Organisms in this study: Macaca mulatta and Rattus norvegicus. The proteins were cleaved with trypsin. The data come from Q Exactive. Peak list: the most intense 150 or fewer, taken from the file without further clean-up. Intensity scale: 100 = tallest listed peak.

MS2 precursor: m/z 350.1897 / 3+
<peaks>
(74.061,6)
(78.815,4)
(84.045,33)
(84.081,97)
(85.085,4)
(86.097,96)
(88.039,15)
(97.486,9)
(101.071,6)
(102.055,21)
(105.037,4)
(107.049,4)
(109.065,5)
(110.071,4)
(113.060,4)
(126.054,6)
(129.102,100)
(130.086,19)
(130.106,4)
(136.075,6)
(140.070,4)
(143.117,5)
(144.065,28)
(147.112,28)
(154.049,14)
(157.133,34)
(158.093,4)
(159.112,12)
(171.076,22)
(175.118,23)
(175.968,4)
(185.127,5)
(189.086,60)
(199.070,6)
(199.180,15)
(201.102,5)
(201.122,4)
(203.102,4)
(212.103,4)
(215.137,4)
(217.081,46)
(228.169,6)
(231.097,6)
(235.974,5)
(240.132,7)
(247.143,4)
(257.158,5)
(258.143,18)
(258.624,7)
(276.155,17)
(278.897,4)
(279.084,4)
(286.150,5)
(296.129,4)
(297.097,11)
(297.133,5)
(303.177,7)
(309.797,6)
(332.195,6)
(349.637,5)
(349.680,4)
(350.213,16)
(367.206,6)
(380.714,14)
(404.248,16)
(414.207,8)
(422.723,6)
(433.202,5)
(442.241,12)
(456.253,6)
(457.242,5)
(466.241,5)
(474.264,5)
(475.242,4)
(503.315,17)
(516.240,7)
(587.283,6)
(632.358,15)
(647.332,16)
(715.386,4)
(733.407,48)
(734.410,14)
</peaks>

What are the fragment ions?
* 147.112 = y1 +K
* 74.061 = y1²⁺
* 276.155 = y2 +E
* 404.248 = y3 +K
* 503.315 = y4 +V
* 632.358 = y5 +E
* 733.407 = y6 +T
* 367.206 = y6²⁺
* 475.242 = y8²⁺ +SE
* 129.102 = y1-H2O
* 130.086 = y1-NH3
* 258.143 = y2-H2O
* 715.386 = y6-H2O
* 422.723 = y7-H2O²⁺
* 466.241 = y8-H2O²⁺
* 159.112 = a2
* 84.045 = imm E-H2O
* 84.081 = imm K-NH3
* 102.055 = imm E
* 85.085 = imm K-NH3 iso1
* 130.106 = y1-H2O iso1
* 734.410 = y6 iso1

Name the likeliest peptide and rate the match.
VSETEVKEK (very high)

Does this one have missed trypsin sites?
After K7; 1 in total.

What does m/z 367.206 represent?
Peak at m/z 367.206, assigned y6²⁺: the last 6 residues (TEVKEK), charge 2+.

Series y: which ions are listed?
y1, y2, y3, y4, y5, y6 and y8.